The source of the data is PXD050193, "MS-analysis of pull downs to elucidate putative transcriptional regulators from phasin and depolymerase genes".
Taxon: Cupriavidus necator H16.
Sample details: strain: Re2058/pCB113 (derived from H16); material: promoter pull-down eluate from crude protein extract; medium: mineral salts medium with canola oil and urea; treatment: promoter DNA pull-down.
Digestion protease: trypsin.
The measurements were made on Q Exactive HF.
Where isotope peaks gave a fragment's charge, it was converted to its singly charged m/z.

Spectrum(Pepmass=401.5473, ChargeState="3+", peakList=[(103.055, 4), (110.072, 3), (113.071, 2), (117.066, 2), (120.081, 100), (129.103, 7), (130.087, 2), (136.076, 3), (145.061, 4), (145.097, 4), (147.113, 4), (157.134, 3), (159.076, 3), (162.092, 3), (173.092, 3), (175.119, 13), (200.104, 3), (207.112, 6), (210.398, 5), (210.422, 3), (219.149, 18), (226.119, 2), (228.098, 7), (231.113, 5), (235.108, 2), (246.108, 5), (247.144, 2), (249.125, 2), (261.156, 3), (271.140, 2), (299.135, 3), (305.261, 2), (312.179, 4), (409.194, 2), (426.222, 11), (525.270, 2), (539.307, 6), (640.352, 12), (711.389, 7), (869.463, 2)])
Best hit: VFSGTATINHR (0.99)
Modified residues: none | Molecular formula: C52H83N17O16 | Calculated mass: 1201.6204 Da | Precursor mass error: -0.2 ppm | Bond coverage: 8 of 10 | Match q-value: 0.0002 | Observed mass: 1201.620 Da | Order not shown by the fragments: V1-F2, G4-T5
Fragment annotation: immonium H (110.072), internal SG-CO (117.066), immonium F (120.081), internal SG (145.061), internal TA-CO (145.097), internal GT (159.076), internal TA (173.092), y1+ (175.119), internal FS-CO (207.112), a2+ (219.149), internal SGT-H2O (228.098), internal FS (235.108), internal SGT (246.108), b2+ (247.144), y2+ (312.179), y3-NH3+ (409.194), y3+ (426.222), y4+ (539.307), y5+ (640.352), y6+ (711.389), y8+ (869.463)